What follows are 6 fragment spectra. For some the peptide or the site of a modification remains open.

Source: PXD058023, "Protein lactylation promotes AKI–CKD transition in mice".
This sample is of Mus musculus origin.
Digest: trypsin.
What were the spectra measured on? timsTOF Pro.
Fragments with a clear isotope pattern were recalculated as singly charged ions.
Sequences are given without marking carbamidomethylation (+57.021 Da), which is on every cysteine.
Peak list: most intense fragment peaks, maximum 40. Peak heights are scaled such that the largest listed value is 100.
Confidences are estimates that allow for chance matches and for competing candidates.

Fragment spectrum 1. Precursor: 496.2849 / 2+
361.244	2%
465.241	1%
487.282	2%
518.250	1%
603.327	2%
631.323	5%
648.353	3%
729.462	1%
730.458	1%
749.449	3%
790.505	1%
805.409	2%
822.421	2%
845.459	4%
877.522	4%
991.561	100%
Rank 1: QNKM[Oxidation]LK[hydroxyisobutyryl]K
Assignment confidence: uncertain
Assignments:
- 361.244: y2
- 487.282: precursor-H2O^2+
- 603.327: a5
- 631.323: b5
- 749.449: y5
- 845.459: b6
- 991.561: precursor

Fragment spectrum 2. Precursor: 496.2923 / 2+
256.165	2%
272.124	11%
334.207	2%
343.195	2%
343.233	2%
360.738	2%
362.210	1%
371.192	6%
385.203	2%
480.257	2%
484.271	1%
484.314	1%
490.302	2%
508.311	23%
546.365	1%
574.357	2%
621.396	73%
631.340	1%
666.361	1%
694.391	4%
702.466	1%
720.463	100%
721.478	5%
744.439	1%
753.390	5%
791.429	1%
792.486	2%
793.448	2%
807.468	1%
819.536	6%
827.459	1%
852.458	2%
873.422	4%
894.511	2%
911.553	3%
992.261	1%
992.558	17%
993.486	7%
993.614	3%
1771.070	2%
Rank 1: DGVVLFK[hydroxyisobutyryl]K
Assignment confidence: probable
Close rivals: DGVVLFKK[hydroxyisobutyryl] (outside chance)
Localization is not certain.
PTMs: hydroxyisobutyrylation on K7 | Calculated mass: 990.5750 Da | Bonds covered: 5 of 7 | From protein: Protein disulfide-isomerase (P4hb, P09103) | Organism: Mus musculus
Assignments for the leading candidate:
- 256.165: internal GVV
- 272.124: b3
- 343.195: a4
- 343.233: y2-H2O
- 360.738: y5^2+
- 371.192: b4
- 484.271: b5
- 490.302: y3-H2O
- 508.311: y3
- 574.357: internal VLFK[hydroxyisobutyryl]
- 621.396: y4
- 631.340: b6
- 720.463: y5
- 819.536: y6
- 827.459: b7-H2O

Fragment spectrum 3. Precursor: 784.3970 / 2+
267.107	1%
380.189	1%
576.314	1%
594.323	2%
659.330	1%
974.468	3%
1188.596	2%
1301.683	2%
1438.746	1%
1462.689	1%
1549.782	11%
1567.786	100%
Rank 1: EHLK[hydroxyisobutyryl]SLDINCPR
Assignment confidence: uncertain
Assignments:
- 267.107: b2
- 380.189: b3
- 576.314: b4-H2O
- 594.323: b4
- 659.330: y5
- 974.468: y8
- 1188.596: y9
- 1301.683: y10
- 1438.746: y11
- 1567.786: precursor

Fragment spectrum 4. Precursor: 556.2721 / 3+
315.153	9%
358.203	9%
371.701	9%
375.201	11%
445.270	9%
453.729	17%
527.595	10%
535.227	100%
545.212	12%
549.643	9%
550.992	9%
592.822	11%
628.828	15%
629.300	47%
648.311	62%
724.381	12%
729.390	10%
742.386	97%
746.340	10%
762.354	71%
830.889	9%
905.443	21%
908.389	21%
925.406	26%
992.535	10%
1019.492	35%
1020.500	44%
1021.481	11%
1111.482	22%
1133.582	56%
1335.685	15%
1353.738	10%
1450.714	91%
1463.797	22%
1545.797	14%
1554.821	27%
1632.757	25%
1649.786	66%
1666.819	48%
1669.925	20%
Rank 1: NHYK[hydroxyisobutyryl]IYNLCAER
Assignment confidence: probable
PTMs: hydroxyisobutyrylation on K4 | Calculated mass: 1665.7933 Da | Bonds covered: 6 of 11 | From protein: Phosphatidylinositol 3,4,5-trisphosphate 3-phosphatase and dual-specificity protein phosphatase PTEN (Pten, O08586) | Organism: Mus musculus
Assignments:
- 315.153: b4^2+
- 371.701: b5^2+
- 375.201: y3
- 535.227: y4
- 629.300: b4
- 648.311: y5
- 724.381: b5-H2O
- 742.386: b5
- 762.354: y6
- 905.443: b6
- 908.389: y7-NH3
- 925.406: y7
- 1019.492: b7
- 1020.500: y8-H2O
- 1021.481: y8-NH3

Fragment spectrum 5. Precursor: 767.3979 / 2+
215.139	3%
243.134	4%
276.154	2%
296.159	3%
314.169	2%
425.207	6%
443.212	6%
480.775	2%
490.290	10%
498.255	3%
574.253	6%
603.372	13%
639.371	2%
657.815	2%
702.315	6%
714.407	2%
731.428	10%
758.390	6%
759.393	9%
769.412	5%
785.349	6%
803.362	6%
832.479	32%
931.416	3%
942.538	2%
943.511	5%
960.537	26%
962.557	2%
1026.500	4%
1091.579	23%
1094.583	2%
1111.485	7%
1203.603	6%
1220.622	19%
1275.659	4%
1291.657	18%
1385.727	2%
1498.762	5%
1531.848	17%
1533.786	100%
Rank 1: ELAEMQTQLK[hydroxyisobutyryl]EK
Assignment confidence: probable
PTMs: hydroxyisobutyrylation on K10 | Calculated mass: 1532.7756 Da | Bonds covered: 9 of 11 | From protein: Cingulin-like protein 1 (Cgnl1, Q6AW69) | Organism: Mus musculus
Assignments:
- 215.139: a2
- 243.134: b2
- 276.154: y2
- 296.159: b3-H2O
- 314.169: b3
- 425.207: b4-H2O
- 443.212: b4
- 480.775: y7^2+
- 490.290: y3
- 574.253: b5
- 603.372: y4
- 702.315: b6
- 714.407: y5-NH3
- 731.428: y5
- 758.390: precursor-H2O^2+
- 785.349: b7-H2O
- 803.362: b7
- 832.479: y6
- 931.416: b8
- 943.511: y7-NH3
- 960.537: y7
- 1026.500: b9-H2O
- 1091.579: y8
- 1203.603: y9-NH3
- 1220.622: y9
- 1291.657: y10
- 1533.786: precursor

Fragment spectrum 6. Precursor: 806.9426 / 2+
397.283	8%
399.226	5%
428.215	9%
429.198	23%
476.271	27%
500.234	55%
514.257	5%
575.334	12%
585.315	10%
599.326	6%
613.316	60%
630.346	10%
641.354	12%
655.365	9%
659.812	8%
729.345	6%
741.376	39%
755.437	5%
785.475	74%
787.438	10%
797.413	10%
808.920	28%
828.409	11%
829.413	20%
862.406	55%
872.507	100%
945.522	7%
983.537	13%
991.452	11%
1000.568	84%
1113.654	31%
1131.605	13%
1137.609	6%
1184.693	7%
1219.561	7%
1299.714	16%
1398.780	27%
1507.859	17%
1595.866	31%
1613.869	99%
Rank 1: DVVDALQSPLVDK[hydroxyisobutyryl]K
Assignment confidence: probable
PTMs: hydroxyisobutyrylation on K13 | Calculated mass: 1611.8720 Da | Bonds covered: 9 of 13 | From protein: Acyl-coenzyme A thioesterase 1 (Acot1, O55137) | Organism: Mus musculus
Assignments:
- 399.226: internal VDAL
- 428.215: internal DALQ
- 429.198: b4
- 476.271: y3
- 500.234: b5
- 575.334: y4
- 613.316: b6
- 641.354: y11-H2O^2+
- 741.376: b7
- 785.475: y6
- 828.409: b8
- 872.507: y7
- 983.537: y8-NH3
- 1000.568: y8
- 1113.654: y9
- 1137.609: b11
- 1184.693: y10
- 1299.714: y11
- 1398.780: y12